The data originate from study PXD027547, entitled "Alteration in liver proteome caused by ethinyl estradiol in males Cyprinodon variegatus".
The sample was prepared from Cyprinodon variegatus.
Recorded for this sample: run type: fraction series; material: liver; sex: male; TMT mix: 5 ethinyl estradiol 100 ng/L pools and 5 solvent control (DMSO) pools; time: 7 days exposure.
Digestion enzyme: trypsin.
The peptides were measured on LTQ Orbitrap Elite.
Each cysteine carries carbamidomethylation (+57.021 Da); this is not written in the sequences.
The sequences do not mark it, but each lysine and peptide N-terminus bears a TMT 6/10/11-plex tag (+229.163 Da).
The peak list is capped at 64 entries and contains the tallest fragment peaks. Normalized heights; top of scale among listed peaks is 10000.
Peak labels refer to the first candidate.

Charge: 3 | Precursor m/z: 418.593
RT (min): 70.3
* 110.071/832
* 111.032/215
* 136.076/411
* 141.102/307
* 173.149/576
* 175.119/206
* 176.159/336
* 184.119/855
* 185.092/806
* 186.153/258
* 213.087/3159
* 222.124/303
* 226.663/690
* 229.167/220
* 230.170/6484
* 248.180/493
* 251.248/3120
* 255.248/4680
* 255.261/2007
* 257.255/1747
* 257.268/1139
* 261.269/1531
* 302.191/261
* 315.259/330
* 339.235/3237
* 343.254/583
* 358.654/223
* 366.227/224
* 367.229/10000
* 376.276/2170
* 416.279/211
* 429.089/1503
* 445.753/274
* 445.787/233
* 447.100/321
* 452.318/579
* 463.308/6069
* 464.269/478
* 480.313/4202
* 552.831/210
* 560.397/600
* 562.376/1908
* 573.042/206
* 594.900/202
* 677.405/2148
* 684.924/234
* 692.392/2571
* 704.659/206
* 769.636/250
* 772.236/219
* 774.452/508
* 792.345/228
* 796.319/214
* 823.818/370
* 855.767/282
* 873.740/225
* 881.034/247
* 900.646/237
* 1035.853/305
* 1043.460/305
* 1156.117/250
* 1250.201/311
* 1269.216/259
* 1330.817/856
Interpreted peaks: 376.276 -> y_1, 463.308 -> y_2, 562.376 -> y_3, 677.405 -> y_4, 774.452 -> y_5, 367.229 -> b_1, 184.119 -> b_1 2+, 480.313 -> b_2, 692.392 -> b_4, 339.235 -> a_1, 452.318 -> a_2, 185.092 -> int PD-CO, 213.087 -> int PD, 110.071 -> Imm-H, 230.170 -> tag ion
Top candidate: HLPDVSK
Reliability: confident
Elemental formula: C51[13C]8H98N12[15N]2O15
Backbone bonds with an ion: 6 of 6
Residues whose order the peaks leave open: none